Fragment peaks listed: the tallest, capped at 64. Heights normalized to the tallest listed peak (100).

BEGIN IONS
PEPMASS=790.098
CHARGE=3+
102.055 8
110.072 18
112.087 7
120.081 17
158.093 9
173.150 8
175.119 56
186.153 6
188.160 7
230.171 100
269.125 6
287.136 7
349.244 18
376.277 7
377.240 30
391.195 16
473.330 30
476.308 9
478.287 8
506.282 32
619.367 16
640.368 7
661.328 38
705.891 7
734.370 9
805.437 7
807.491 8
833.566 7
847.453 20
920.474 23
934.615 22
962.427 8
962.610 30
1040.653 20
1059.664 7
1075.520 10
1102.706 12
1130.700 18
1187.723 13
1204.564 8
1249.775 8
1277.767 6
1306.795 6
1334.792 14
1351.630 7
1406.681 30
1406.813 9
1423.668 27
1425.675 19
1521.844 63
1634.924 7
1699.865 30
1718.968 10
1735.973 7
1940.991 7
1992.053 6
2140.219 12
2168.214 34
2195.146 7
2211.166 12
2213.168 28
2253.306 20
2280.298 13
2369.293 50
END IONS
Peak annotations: 175.119 [y1], 391.195 [y3], 734.370 [y6], 847.453 [y7], 1406.681 [y12], 1992.053 [y15], 377.240 [b1], 476.308 [b2], 833.566 [b3], 962.610 [b4], 1059.664 [b5], 1130.700 [b6], 1277.767 [b7], 1406.813 [b8], 1521.844 [b9], 1634.924 [b10], 1735.973 [b11], 158.093 [y1-NH3], 287.136 [y2-NH3], 349.244 [a1], 934.615 [a4], 1102.706 [a6], 1249.775 [a7], 102.055 [E immonium], 112.087 [R-NH3 immonium], 120.081 [F immonium], 230.171 [whole tag]
Call: [+229.1629]-FVK[+229.1629]EPAFEDITLESER - 99%
Elemental formula: C102[13C]8H172N22[15N]2O33
Calculated monoisotopic mass: 2367.2728 Da
Intensity explained: 48%
Bonds covered: 13 of 15
Taxon: Homo sapiens
Neutral mass: 2367.272 Da
Order taken from the database: L12-E13, S14-E15

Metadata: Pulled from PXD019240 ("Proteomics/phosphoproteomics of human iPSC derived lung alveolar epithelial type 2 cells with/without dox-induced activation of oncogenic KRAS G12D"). Taxon: Homo sapiens. Proteolysis was carried out with trypsin. Mass spectrometer used: Q Exactive HF-X. The software merged each recognised isotope cluster into one peak at charge 1.